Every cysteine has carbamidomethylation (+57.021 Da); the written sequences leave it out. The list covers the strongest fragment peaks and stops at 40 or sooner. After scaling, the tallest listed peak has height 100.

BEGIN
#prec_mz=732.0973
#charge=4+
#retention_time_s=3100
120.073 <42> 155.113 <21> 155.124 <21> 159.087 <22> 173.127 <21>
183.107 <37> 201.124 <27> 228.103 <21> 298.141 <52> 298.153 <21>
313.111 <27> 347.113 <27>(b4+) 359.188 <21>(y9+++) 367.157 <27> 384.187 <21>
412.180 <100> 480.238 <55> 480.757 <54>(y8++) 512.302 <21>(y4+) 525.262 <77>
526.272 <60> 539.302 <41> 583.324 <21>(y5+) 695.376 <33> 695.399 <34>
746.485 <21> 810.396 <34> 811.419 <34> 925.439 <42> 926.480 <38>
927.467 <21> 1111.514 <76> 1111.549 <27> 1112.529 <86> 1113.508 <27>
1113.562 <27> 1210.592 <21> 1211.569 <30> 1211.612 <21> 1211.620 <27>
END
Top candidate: SGSDLSVIENCEFLGNQDTLYAHSLR (0.60)

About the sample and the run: The material is from Vitis vinifera. Conditions of this sample: material: leaf apoplastic fluid; extract: apoplastic proteins, methanol/ammonium acetate precipitated, in-gel trypsin digest. Cleaved with trypsin. Instrument used: TripleTOF 6600.